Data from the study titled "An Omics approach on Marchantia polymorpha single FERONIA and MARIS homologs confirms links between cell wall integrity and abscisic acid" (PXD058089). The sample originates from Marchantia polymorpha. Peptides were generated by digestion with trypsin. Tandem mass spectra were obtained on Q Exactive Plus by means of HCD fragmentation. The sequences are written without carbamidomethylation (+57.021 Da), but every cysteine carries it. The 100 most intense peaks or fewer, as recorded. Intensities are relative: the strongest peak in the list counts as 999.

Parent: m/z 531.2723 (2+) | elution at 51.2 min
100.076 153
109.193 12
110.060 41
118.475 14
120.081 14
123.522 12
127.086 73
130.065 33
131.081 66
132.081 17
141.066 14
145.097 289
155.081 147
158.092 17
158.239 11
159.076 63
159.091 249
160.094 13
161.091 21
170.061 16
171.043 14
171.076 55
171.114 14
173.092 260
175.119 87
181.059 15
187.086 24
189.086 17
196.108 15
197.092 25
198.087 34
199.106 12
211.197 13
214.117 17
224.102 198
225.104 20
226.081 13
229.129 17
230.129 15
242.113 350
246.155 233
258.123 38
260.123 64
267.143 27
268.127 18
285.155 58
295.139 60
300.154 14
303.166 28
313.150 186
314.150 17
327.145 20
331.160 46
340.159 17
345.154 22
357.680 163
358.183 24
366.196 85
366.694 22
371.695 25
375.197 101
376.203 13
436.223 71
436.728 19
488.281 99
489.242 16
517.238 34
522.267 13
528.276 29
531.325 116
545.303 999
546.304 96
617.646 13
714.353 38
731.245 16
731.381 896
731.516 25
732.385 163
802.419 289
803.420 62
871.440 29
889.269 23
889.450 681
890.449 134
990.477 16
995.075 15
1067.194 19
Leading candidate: ATSAWGLEAR
Match confidence: near certain
Modified residues: none; Precursor neutral mass: 1060.530 Da; Residues whose order the peaks leave open: A1-T2
Identified fragments:
- y1 +R, 175.12
- y2 +A, 246.16
- y3 +E, 375.20
- y4 +L, 488.28
- y5 +G, 545.30
- y6 +W, 731.38
- y6 2+, 366.20
- y7 +A, 802.42
- y8 +S, 889.45
- b2 +AT, 173.09
- b3 +S, 260.12
- b4 +A, 331.16
- b5 +W, 517.24
- y1-NH3, 158.09
- y2-NH3, 229.13
- y5-NH3, 528.28
- y6-NH3, 714.35
- y6-NH3 2+, 357.68
- y8-H2O, 871.44
- y8-H2O 2+, 436.22
- b2-H2O, 155.08
- b3-H2O, 242.11
- b4-H2O, 313.15
- a2, 145.10
- a4, 303.17
- a5, 489.24
- parent-H2O 2+, 522.27
- int SA-CO, 131.08
- int SA-H2O, 141.07
- int SA, 159.08
- int TS-CO, 161.09
- int TS-H2O, 171.08
- int GL, 171.11
- int TS, 189.09
- int AW-CO, 230.13
- int AW, 258.12
- int GLE, 300.15
- int SAW-H2O, 327.15
- int SAW, 345.15
- Imm-W, 159.09
- Imm-W M+1, 160.09
- y6-NH3 2+ M+1, 358.18
- y6 2+ M+1, 366.69
- y3 M+1, 376.20
- y8-H2O 2+ M+1, 436.73
- y5 M+1, 546.30
- y6 M+1, 732.39
- y7 M+1, 803.42
- y8 M+1, 890.45